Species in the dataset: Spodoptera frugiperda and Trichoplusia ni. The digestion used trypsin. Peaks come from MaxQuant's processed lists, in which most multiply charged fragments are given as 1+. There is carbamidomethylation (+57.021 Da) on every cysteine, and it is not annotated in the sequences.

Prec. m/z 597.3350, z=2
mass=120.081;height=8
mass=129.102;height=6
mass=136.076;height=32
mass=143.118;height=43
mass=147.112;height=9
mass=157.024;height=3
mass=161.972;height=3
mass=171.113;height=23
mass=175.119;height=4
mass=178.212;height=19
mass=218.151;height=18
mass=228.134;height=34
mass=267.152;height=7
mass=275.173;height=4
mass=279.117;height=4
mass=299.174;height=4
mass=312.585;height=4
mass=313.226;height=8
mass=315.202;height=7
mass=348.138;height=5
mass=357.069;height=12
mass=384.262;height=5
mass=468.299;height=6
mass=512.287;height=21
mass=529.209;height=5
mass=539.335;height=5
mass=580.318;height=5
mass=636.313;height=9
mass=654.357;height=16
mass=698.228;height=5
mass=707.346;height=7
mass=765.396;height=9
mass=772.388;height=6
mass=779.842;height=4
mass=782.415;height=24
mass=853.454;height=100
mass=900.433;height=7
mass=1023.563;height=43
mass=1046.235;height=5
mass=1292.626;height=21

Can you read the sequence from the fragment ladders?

Precursor (2+) at m/z 597.3350: neutral mass 1192.655 Da.

y ions read from the C-terminal end; the starting point is water plus a proton (19.018):
y1 147.112: +128.094 = K
y2 218.151: +71.039 = A
y4 468.299: +250.148 = tentatively H + L/I, order unknown
y5 539.335: +71.036 = A
y6 654.357: +115.022 = D
y7 782.415: +128.058 = Q
y8 853.454: +71.039 = A
y10 1023.563: +170.109 = tentatively A + V, or G + L/I, order unknown
Taking the last y ion from MH+ leaves 170.10 = tentatively A + V, or G + L/I, order unknown

b series from the N-terminal end, starting value H+ (1.007):
b2 171.113: +170.106 = tentatively A + V, or G + L/I, order unknown
b3 228.134: +57.021 = G

Between the cleavages of b 228.134 and y 853.454, by the precursor mass: 113.08 = L/I

These steps get as far as [170.106]GLAQDA[250.148]AK, leaving the gaps open. L is written for L/I.

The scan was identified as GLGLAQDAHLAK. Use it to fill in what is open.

170.106: GL, 170.106 by calculation
250.148: HL, 250.143 by calculation
Whole peptide: calculated 1192.656 Da, measured 1192.655.

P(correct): 0.99
Ion assignments:
129.102,y1-H2O
143.118,a2
147.112,y1
171.113,b2
218.151,y2
228.134,b3
313.226,y3-H2O
468.299,y4
512.287,y10^2
539.335,y5
654.357,y6
765.396,y7-NH3
782.415,y7
853.454,y8
1023.563,y10